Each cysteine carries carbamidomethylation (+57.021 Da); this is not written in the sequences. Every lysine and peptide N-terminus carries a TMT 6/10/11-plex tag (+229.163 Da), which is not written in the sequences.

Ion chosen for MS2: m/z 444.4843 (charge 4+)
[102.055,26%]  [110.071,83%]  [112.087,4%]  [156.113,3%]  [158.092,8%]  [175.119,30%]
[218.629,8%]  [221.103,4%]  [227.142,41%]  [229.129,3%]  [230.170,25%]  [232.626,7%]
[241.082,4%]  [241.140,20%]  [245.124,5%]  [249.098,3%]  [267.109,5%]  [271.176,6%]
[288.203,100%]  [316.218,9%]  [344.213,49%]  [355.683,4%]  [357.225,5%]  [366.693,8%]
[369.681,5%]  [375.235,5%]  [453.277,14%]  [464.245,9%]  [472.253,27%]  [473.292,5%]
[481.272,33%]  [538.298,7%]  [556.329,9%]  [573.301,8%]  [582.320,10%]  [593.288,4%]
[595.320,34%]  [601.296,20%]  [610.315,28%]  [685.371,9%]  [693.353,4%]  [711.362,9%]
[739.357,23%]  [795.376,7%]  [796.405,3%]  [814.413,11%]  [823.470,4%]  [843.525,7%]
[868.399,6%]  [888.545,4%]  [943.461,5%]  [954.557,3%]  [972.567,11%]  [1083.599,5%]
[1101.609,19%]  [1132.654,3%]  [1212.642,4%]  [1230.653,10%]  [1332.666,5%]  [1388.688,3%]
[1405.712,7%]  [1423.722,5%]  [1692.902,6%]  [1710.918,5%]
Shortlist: {"NHEEEM[Oxidation]KDLR": "99%"}
Modified residues: oxidation on M6; Chemical formula: C68[13C]8H125N19[15N]2O25S; Mass error: -0.2 ppm; Matched intensity: 66%; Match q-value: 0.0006; Source protein: Keratin, type I cytoskeletal 10 (KRT10, P13645); Species: Homo sapiens; Neutral mass: 1773.908 Da
Fragment matches:
ion	m/z
y2	288.203
imm H	110.071
b1	344.213
b2	481.272
y1	175.119
b3	610.315
imm E	102.055
tag ion	230.170
b4	739.357
b2++	241.140
y7-CH4SO	1101.609
a2	453.277
y6-CH4SO	972.567
a3	582.320
y8-CH4SO	1230.653
b2-NH3	464.245
a4	711.362
a1	316.218
y1-NH3	158.092
y5-CH4SO	843.525
b2-NH3++	232.626
y2-NH3	271.176
b5	868.399
int. KD	473.292
b8-CH4SO	1423.722
int. HE	267.109
imm R-NH3	112.087
b3-NH3	593.288
int. HE-H2O	249.098

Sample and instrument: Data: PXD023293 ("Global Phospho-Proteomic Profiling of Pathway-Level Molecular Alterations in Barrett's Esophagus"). The sample was sourced from Homo sapiens. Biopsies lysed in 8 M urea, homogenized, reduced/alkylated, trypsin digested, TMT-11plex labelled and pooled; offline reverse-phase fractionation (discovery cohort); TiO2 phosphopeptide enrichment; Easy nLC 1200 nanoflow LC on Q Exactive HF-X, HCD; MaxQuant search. Sample details: material: esophageal biopsy; multiplexed: Barrett's esophagus, paired adjacent normal and non-Barrett's control biopsies. Peptides were produced with trypsin as the protease. The instrument was Q Exactive HF-X. Charge deconvolution was applied to those fragments whose charge was readable.